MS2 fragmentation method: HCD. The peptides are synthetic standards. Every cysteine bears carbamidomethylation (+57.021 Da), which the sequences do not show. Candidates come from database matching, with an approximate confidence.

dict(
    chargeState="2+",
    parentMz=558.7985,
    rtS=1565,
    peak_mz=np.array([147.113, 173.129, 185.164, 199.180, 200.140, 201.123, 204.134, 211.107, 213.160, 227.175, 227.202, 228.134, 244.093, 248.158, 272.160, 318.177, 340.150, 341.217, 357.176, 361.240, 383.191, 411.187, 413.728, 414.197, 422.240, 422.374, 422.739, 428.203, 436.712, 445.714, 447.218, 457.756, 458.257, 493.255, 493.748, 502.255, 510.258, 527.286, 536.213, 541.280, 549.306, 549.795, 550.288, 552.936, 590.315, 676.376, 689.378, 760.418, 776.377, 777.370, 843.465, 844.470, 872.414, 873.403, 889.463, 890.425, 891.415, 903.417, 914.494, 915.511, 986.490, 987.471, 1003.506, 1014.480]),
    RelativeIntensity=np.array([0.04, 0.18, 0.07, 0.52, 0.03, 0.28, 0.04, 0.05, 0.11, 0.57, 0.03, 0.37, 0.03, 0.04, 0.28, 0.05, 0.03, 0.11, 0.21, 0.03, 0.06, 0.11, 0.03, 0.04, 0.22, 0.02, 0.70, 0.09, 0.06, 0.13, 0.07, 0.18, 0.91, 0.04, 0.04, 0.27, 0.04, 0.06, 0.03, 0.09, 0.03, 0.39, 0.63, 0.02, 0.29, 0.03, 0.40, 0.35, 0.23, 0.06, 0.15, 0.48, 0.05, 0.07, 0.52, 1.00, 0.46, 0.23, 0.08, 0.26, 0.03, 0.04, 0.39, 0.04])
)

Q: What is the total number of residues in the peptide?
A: Number of residues: 10.

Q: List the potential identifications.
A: ILNSELENGK (confident, 99%)

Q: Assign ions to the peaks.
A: 147.113 y(1); 199.180 a(2); 204.134 y(2); 227.175 b(2); 318.177 y(3); 341.217 b(3); 414.197 internal-LENG; 436.712 y(8)-H2O++; 445.714 y(8)++; 447.218 y(4); 493.255 y(9)-H2O++; 493.748 y(9)-NH3++; 502.255 y(9)++; 549.795 prec-H2O++; 550.288 prec-NH3++; 776.377 y(7); 872.414 y(8)-H2O; 873.403 y(8)-NH3; 890.425 y(8); 1003.506 y(9)
Further peaks fit a co-eluting peptide: INEAVNDLTK, charge 2, m/z 558.80; its peaks: 228.134 b(2); 248.158 y(2); 357.176 b(3); 527.286 b(5); 590.315 y(5); 689.378 y(6); 760.418 y(7); 889.463 y(8)